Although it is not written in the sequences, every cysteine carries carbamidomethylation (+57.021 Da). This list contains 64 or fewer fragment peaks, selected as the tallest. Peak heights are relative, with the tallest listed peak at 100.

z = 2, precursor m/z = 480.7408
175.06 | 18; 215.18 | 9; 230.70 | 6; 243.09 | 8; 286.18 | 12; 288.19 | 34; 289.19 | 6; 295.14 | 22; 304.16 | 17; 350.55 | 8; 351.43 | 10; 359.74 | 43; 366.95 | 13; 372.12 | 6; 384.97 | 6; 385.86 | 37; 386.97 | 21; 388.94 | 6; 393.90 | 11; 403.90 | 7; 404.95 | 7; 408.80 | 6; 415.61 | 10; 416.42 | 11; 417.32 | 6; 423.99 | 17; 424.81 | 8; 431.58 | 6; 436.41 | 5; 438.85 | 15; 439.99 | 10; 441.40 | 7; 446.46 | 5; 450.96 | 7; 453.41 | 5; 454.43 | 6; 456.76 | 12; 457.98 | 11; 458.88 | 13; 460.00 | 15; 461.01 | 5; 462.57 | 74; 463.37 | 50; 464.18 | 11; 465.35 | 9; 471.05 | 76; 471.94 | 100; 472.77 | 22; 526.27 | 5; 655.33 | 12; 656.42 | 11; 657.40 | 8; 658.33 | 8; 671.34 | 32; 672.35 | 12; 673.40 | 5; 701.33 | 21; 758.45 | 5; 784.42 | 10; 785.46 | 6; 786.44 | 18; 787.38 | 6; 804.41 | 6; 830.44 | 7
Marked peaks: 175.06 -> y1, 215.18 -> a2, 243.09 -> b2, 286.18 -> y2-H2O or y4-H2O²⁺, 295.14 -> y4²⁺, 304.16 -> y2, 359.74 -> y5²⁺, 372.12 -> b3, 393.90 -> b6²⁺, 460.00 -> y3, 461.01 -> y3+i, 471.94 -> parent-H2O²⁺, 701.33 -> y5-NH3, 786.44 -> b6, 787.38 -> b6+i, 830.44 -> y6-NH3
Call: LEEERER
Chance of being right: 90%
Competing matches: none
Chemical formula: C38H65N13O16
Share of listed intensity explained: 32%
Cleavages seen: 5 of 6
Measured neutral mass: 959.467 Da
Order not fixed by the main ion series: L1-E2

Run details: Sample: Mus musculus. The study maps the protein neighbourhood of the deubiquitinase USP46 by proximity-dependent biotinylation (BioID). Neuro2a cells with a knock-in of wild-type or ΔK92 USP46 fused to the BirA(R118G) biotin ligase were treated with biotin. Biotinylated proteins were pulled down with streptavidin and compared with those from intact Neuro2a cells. Recorded for this sample: strain: Neuro2a; material: cells; treatment: biotin; extract: streptavidin pull-down, SDS-PAGE gel slice, in-gel trypsin digest; method: nanoLC C18, LTQ-Orbitrap Velos Pro, data-dependent CID. Proteolysis was carried out with trypsin. Fragment masses are of low resolution, good to about 0.5 m/z.